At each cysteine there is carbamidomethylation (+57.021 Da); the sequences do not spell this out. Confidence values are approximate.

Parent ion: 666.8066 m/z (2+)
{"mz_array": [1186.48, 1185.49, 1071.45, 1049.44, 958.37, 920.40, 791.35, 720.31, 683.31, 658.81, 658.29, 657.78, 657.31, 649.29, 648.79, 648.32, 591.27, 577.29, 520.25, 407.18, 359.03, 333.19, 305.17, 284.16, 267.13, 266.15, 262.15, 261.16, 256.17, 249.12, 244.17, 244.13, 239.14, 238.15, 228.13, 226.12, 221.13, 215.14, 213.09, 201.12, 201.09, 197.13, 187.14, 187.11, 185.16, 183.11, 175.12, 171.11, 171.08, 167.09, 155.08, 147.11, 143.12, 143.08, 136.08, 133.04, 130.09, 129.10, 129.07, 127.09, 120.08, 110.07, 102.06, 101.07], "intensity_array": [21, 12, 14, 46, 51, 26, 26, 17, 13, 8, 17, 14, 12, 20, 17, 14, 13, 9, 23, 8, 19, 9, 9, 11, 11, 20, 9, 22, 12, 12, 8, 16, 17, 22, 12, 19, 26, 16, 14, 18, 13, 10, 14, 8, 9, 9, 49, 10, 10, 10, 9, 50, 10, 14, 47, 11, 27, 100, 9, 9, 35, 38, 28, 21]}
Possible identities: {"(+42.01)-QLEEAEEEASR": "75%"}
Observed mass: 1331.599 Da
Fragment matches: 175.12 -> y1, 262.15 -> y2, 333.19 -> y3, 591.27 -> y5, 720.31 -> y6, 791.35 -> y7, 920.40 -> y8, 1049.44 -> y9, 171.08 -> b1, 284.16 -> b2, 1071.45 -> b9, 266.15 -> b2-H2O, 267.13 -> b2-NH3, 143.08 -> a1, 256.17 -> a2, 657.78 -> precursor-H2O^2, 658.29 -> precursor-NH3^2, 101.07 -> imm Q, 102.06 -> imm E

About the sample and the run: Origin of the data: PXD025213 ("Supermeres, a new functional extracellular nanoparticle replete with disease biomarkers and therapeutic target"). The sample material stems from Homo sapiens. Enzyme used for proteolysis: trypsin. The peptide ions were fragmented by HCD; the mass spectrometer was Q Exactive Plus.